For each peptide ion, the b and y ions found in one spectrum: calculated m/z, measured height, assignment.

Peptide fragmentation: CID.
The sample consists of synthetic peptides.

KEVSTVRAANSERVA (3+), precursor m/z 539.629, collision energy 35
680.371 (100.00) y13 2+
744.892 (83.98) y14 2+
630.836 (35.01) y12 2+
528.793 (7.00) b10 2+
587.320 (7.00) y11 2+
471.772 (5.00) b9 2+
345.224 (3.00) y3
675.342 (3.00) y6
222.626 (2.00) b4 2+
357.213 (2.00) b3
444.245 (2.00) b4
474.267 (2.00) y4
644.361 (2.00) b6
764.416 (2.00) b14 2+
817.416 (2.00) y8
258.145 (1.00) b2
400.735 (1.00) b7 2+
561.299 (1.00) y5
572.309 (1.00) b11 2+

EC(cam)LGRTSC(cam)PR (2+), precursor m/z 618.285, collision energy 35
553.763 (100.00) y9 2+
272.172 (23.00) y2
519.234 (21.00) y4
717.335 (20.00) b6
964.398 (15.00) b8
946.489 (13.00) y8
473.748 (12.00) y8 2+
432.202 (10.00) y3
310.645 (7.00) y5 2+
1061.450 (7.00) b9
290.081 (5.00) b2
417.206 (5.00) y7 2+
531.229 (5.00) b9 2+
804.367 (4.00) b7
776.383 (3.00) y6
833.405 (3.00) y7
175.119 (2.00) y1
359.171 (2.00) b6 2+
388.695 (2.00) y6 2+
403.165 (2.00) b3
460.186 (2.00) b4
620.282 (2.00) y5
308.647 (1.00) b5 2+

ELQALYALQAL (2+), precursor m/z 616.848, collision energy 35
678.382 (100.00) y6
718.377 (95.07) b6
515.319 (79.00) y5
555.314 (71.58) b5
444.282 (29.64) y4
902.498 (20.98) b8
331.198 (19.75) y3
1030.557 (19.75) b9
243.134 (11.11) b2
371.193 (9.88) b3
789.414 (8.64) b7
1101.594 (7.41) b10
442.230 (4.94) b4
791.466 (4.94) y7
990.562 (4.94) y9
203.139 (1.23) y2
862.503 (1.23) y8

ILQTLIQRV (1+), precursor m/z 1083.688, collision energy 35
966.609 (100.00) b8
569.366 (33.01) b5
682.450 (21.00) b6
456.282 (20.00) b4
628.414 (15.00) y5
729.462 (12.00) y6
857.520 (9.00) y7
355.234 (8.00) b3
810.508 (7.00) b7
515.330 (6.00) y4
402.246 (5.00) y3
970.604 (5.00) y8

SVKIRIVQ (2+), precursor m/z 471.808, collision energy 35
378.758 (100.00) y6 2+
628.414 (49.00) y5
756.509 (32.01) y6
796.540 (25.00) b7
359.229 (24.00) y3
515.330 (21.00) y4
428.287 (15.00) b4
398.774 (10.00) b7 2+
147.076 (8.00) y1
187.108 (7.00) b2
697.472 (5.00) b6
246.145 (4.00) y2
584.388 (4.00) b5
315.203 (2.00) b3

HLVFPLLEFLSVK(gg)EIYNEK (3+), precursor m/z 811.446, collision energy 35
1091.593 (100.00) y17 2+
949.551 (58.01) b8
1037.526 (52.98) y7
553.262 (52.00) y4
795.388 (52.00) y6
1042.059 (43.99) y16 2+
1223.627 (41.99) y9
1096.619 (39.99) b9
390.198 (31.01) y3
666.346 (31.01) y5
1209.703 (30.00) b10
707.424 (29.00) b6
968.525 (29.00) y15 2+
1148.135 (29.00) y18 2+
648.871 (26.00) b11 2+
548.813 (24.00) b9 2+
698.405 (24.00) b12 2+
519.267 (21.00) y7 2+
612.317 (21.00) y9 2+
940.538 (18.01) b15 2+
1136.595 (17.00) y8
1395.803 (17.00) b12
251.150 (16.00) b2
475.279 (14.00) b8 2+
497.287 (14.00) b4
668.859 (14.00) y10 2+
410.758 (13.00) b7 2+
742.393 (13.00) y11 2+
1143.612 (13.00) b18 2+
350.219 (12.00) b3
820.508 (12.00) b7
1022.069 (12.00) b16 2+
1296.735 (12.00) b11
568.801 (11.00) y8 2+
883.996 (11.00) b14 2+
354.216 (7.00) b6 2+
605.355 (7.00) b10 2+
1079.091 (7.00) b17 2+
1336.711 (5.00) y10
297.674 (4.00) b5 2+
594.340 (4.00) b5
333.676 (3.00) y5 2+
863.457 (3.00) y13 2+
919.999 (3.00) y14 2+
1483.779 (3.00) y11
1612.822 (3.00) y12
276.155 (2.00) y2
398.198 (2.00) y6 2+
819.474 (2.00) b13 2+
249.147 (1.00) b4 2+

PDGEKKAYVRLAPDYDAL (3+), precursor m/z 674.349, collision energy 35
945.473 (100.00) b17 2+
909.955 (76.20) b16 2+
664.870 (23.82) b12 2+
852.441 (14.29) b15 2+
770.910 (11.11) b14 2+
648.335 (6.35) y11 2+
655.341 (6.35) b6
693.309 (6.35) y6
904.981 (4.76) y16 2+
481.229 (1.59) y4
572.809 (1.59) b10 2+
629.351 (1.59) b11 2+
811.949 (1.59) y14 2+
889.441 (1.59) b8

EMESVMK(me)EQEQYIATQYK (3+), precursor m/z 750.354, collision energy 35
837.414 (100.00) y13 2+
610.320 (93.99) y5
723.404 (77.98) y6
886.467 (66.99) y7
994.985 (54.00) y16 2+
539.282 (50.98) y4
820.371 (41.99) b13 2+
930.464 (37.99) y15 2+
763.829 (36.01) b12 2+
682.297 (27.00) b11 2+
771.894 (25.00) y12 2+
855.889 (25.00) b14 2+
1014.525 (23.00) y8
1051.974 (18.99) b17 2+
618.268 (13.00) b10 2+
906.413 (12.00) b15 2+
970.442 (11.00) b16 2+
438.235 (9.00) y3
310.176 (7.00) y2
1143.568 (7.00) y9
443.737 (5.00) y7 2+
507.766 (5.00) y8 2+
636.317 (5.00) y10 2+
707.274 (5.00) b6
849.384 (5.00) b7
1106.486 (5.00) b9
1235.528 (5.00) b10
261.090 (4.00) b2
553.746 (4.00) b9 2+
576.233 (4.00) b5
978.427 (4.00) b8
362.205 (3.00) y6 2+
700.838 (3.00) y11 2+
390.133 (2.00) b3
572.288 (2.00) y9 2+
1363.587 (2.00) b11
1060.506 (1.00) y17 2+

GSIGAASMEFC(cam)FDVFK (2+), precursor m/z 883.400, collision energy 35
962.444 (100.00) y7
1091.487 (98.73) y8
1309.559 (96.14) y10
1222.527 (66.65) y9
815.376 (52.59) y6
1380.596 (52.59) y11
804.356 (44.87) b9
811.373 (41.02) y14 2+
655.345 (35.89) y5
508.277 (32.06) y4
1619.687 (30.76) b15
1472.618 (29.49) b14
754.831 (26.93) y13 2+
675.313 (24.35) b8
294.181 (21.79) y2
726.320 (20.51) y12 2+
951.424 (19.23) b10
1111.455 (19.23) b11
1258.523 (16.66) b12
1373.550 (16.66) b13
854.889 (14.10) y15 2+
1508.655 (14.10) y13
393.250 (11.54) y3
544.273 (10.25) b7
457.241 (8.97) b6
386.203 (7.69) b5
690.802 (6.41) y11 2+
1451.633 (6.41) y12
315.166 (3.85) b4
546.247 (3.85) y8 2+
611.767 (3.85) y9 2+
1621.739 (3.85) y14

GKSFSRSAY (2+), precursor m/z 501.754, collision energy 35
817.384 (100.00) y7
730.352 (32.01) y6
186.124 (29.00) b2
411.217 (24.00) b8 2+
583.283 (17.00) y5
420.224 (13.00) b4
821.426 (7.00) b8
182.081 (5.00) y1
473.243 (5.00) y8 2+
273.156 (4.00) b3
663.357 (4.00) b6
496.251 (3.00) y4
332.182 (2.00) b6 2+
375.698 (2.00) b7 2+
750.389 (2.00) b7
253.118 (1.00) y2

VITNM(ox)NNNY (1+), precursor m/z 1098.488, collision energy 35
886.336 (100.00) y7
917.415 (66.99) b8
785.288 (50.98) y6
671.245 (34.01) y5
803.372 (21.00) b7
689.329 (18.99) b6
575.286 (14.00) b5
999.420 (11.00) y8
524.210 (8.00) y4
314.207 (1.00) b3
428.250 (1.00) b4

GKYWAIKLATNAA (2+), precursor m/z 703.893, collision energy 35
659.369 (100.00) b12 2+
719.388 (87.99) b6
688.399 (66.02) y7
872.520 (62.99) y9
1031.604 (56.98) b9
1058.599 (56.01) y10
1221.663 (56.01) y11
801.483 (54.00) y8
606.303 (50.98) b5
623.851 (48.00) b11 2+
535.266 (37.01) b4
960.567 (27.00) b8
1132.651 (25.00) b10
675.382 (23.00) y12 2+
847.482 (22.00) b7
349.187 (15.00) b3
560.304 (15.00) y6
376.183 (12.00) y4
611.335 (10.00) y11 2+
566.829 (9.00) b10 2+
516.305 (5.00) b9 2+
275.135 (4.00) y3
447.220 (4.00) y5
1246.694 (3.00) b11
360.197 (2.00) b6 2+
401.245 (2.00) y8 2+
424.245 (2.00) b7 2+
480.787 (1.00) b8 2+